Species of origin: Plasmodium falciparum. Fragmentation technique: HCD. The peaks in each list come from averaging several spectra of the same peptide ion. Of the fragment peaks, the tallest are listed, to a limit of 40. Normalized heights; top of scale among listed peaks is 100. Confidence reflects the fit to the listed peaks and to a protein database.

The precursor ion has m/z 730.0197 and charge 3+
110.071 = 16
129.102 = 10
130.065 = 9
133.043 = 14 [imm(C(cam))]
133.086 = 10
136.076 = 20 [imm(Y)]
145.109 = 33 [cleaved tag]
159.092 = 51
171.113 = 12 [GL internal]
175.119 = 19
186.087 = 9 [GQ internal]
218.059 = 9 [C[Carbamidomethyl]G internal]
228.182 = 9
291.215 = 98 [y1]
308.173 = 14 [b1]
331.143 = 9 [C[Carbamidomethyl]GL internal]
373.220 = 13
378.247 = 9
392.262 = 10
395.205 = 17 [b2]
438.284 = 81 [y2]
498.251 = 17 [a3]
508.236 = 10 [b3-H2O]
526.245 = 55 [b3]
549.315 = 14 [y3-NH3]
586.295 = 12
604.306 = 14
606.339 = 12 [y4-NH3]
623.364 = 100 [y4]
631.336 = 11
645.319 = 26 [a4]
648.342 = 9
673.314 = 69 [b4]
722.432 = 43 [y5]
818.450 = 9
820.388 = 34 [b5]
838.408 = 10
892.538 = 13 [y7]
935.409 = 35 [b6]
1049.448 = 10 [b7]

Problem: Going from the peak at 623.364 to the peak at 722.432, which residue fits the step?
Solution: Taking the difference yields 99.068, in agreement with valine (V), residue mass 99.068.

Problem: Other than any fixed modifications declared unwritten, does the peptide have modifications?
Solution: Yes, the peptide has an iTRAQ 4-plex tag on the N-terminus, carbamidomethylation on C9 and an iTRAQ 4-plex tag on K16.

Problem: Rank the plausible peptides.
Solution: [iTRAQ4plex]-YSMFFDNSC[Carbamidomethyl]GLVGQFK[iTRAQ4plex] [99%]